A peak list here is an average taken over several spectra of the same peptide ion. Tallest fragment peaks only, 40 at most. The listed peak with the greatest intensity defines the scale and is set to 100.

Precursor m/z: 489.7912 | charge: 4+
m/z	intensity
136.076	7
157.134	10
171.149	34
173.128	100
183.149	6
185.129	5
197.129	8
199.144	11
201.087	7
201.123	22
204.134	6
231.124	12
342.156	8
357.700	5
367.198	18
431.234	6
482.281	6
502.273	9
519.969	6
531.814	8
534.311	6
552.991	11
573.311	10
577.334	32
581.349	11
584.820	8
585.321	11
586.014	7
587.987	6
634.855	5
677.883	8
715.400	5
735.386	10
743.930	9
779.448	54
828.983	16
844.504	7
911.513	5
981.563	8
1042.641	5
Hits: {"SIVVAIERFVKHPIYGK": "99%"}
Calculated mass: 1955.1357 Da
Backbone bonds with an ion: 8 of 16
Source protein: Small ribosomal subunit protein uS17 (rpsQ, P0AG63)
Species: Escherichia coli
Fragment ions:
136.076	7	Y immonium
157.134	10	internal-AI-CO
171.149	34	internal-VV-CO
173.128	100	a2
183.149	6	n/a
185.129	5	internal-AI
197.129	8	n/a
199.144	11	internal-VV
201.087	7	n/a
201.123	22	b2
204.134	6	y2
231.124	12	n/a
342.156	8	n/a
357.700	5	y6^2+
367.198	18	y3
431.234	6	internal-PIYG
482.281	6	n/a
502.273	9	n/a
519.969	6	y13^3+
531.814	8	n/a
534.311	6	n/a
552.991	11	y14^3+
573.311	10	n/a
577.334	32	y5
581.349	11	n/a
584.820	8	n/a
585.321	11	n/a
586.014	7	y15^3+
587.987	6	n/a
634.855	5	n/a
677.883	8	n/a
715.400	5	n/a
735.386	10	n/a
743.930	9	y12^2+
779.448	54	y13^2+
828.983	16	y14^2+
844.504	7	n/a
911.513	5	n/a
981.563	8	n/a
1042.641	5	n/a

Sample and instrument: The sample was prepared from Escherichia coli. Fragmented using HCD.